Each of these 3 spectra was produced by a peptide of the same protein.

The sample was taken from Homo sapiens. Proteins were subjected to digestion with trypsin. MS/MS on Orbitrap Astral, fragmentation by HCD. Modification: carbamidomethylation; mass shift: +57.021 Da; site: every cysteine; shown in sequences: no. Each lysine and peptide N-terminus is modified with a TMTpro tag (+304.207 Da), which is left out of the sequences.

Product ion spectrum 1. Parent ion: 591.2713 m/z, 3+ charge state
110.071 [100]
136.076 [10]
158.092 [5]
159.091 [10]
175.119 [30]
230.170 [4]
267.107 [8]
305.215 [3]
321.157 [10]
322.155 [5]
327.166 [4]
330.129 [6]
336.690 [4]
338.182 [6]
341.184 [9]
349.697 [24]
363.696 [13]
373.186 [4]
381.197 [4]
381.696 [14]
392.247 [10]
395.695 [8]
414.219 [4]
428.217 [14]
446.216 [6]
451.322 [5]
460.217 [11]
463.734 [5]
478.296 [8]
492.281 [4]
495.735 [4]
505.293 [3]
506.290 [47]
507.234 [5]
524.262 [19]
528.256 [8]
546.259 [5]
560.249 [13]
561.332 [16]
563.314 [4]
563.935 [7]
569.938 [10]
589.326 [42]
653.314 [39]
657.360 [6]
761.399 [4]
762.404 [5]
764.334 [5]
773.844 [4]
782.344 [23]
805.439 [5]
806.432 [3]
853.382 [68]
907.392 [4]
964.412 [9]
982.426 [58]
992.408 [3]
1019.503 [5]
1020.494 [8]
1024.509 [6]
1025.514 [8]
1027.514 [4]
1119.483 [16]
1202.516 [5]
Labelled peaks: 175.119 [y1 +R] | 338.182 [y2 +Y] | 524.262 [y3 +W] | 782.344 [y5 +EE] | 853.382 [y6 +A] | 982.426 [y7 +E] | 1119.483 [y8 +H] | 392.247 [b1 +S] | 506.290 [b2 +N] | 395.695 [b4++ +M(ox)H] | 460.217 [b5++ +E] | 495.735 [b6++ +A] | 158.092 [y1-NH3] | 321.157 [y2-NH3] | 507.234 [y3-NH3] | 764.334 [y5-H2O] | 964.412 [y7-H2O] | 1202.516 [y9-CH4SO] | 589.326 [b3-CH4SO] | 478.296 [a2] | 569.938 [p-CH4SO+++] | 267.107 [internal-HE] | 330.129 [internal-EAE] | 110.071 [immonium H] | 136.076 [immonium Y] | 159.091 [immonium W] | 305.215 [tag ion]
Assignment: SNM(ox)HEAEEWYR (secure)

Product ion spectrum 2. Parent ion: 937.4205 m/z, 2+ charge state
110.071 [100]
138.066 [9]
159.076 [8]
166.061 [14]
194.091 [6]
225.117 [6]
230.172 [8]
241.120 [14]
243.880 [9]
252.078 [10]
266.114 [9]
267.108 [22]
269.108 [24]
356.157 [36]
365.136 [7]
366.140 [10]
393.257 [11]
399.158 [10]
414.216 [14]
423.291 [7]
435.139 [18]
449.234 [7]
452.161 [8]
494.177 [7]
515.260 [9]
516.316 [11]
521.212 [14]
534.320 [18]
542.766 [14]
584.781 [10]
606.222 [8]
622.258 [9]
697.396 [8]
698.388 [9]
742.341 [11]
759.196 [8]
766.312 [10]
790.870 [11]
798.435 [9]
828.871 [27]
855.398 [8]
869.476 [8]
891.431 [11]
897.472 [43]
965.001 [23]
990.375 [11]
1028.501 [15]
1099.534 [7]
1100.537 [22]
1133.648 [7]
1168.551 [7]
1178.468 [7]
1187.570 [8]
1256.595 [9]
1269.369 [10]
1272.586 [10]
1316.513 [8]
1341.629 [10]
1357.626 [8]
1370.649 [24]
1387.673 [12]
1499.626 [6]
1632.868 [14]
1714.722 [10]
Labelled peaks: 356.157 [y3 +HEA] | 534.320 [b2 +TQ] | 697.396 [b3 +Y] | 897.472 [b5 +EA] | 1028.501 [b6 +M] | 1099.534 [b7 +A] | 1387.673 [b10 +SSN] | 516.316 [b2-H2O] | 1168.551 [b8-H2O] | 1256.595 [b9-NH3] | 1370.649 [b10-NH3] | 869.476 [a5] | 110.071 [immonium H]
Assignment: TQYEAMASSNMHEA (secure)

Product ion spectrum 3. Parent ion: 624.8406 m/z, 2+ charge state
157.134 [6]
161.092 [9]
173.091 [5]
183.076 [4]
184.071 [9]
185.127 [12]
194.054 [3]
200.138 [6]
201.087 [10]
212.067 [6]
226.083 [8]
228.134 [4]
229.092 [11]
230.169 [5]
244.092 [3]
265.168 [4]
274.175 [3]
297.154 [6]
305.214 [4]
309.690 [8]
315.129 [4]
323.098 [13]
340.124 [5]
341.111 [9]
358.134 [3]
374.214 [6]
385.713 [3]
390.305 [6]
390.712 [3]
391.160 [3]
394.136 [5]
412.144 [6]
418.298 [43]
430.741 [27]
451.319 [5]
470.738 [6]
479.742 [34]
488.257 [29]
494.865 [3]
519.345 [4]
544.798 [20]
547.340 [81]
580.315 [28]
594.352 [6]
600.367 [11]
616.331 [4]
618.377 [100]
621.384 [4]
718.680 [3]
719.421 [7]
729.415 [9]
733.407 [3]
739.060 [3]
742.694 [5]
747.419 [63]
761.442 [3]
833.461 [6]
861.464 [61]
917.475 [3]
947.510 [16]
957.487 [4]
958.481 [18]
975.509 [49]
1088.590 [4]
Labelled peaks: 161.092 [y2 +AA] | 274.175 [y3 +L] | 418.298 [b1 +L] | 547.340 [b2 +E] | 618.377 [b3 +A] | 747.419 [b4 +E] | 861.464 [b5 +N] | 975.509 [b6 +N] | 1088.590 [b7 +L] | 600.367 [b3-H2O] | 729.415 [b4-H2O] | 957.487 [b6-H2O] | 958.481 [b6-NH3] | 390.305 [a1] | 519.345 [a2] | 719.421 [a4] | 947.510 [a6] | 616.331 [p-NH3++] | 157.134 [internal-LA-CO] | 173.091 [internal-EA-CO] | 183.076 [internal-EA-H2O] | 185.127 [internal-LA] | 200.138 [internal-NL-CO] | 201.087 [internal-EA] | 226.083 [internal-EN-H2O] | 228.134 [internal-NL] | 229.092 [internal-NN] | 244.092 [internal-EN] | 315.129 [internal-AEN] | 340.124 [internal-ENN-H2O] | 358.134 [internal-ENN] | 305.214 [tag ion]
Assignment: LEAENNLAA (secure)

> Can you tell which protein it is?
Glial fibrillary acidic protein (GFAP, P14136).

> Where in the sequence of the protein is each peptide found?
LEAENNLAA (163-171), TQYEAMASSNMHEA (240-253), SNMHEAEEWYR (248-258).

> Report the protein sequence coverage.
Sequence coverage: 28/432 residues, 6%.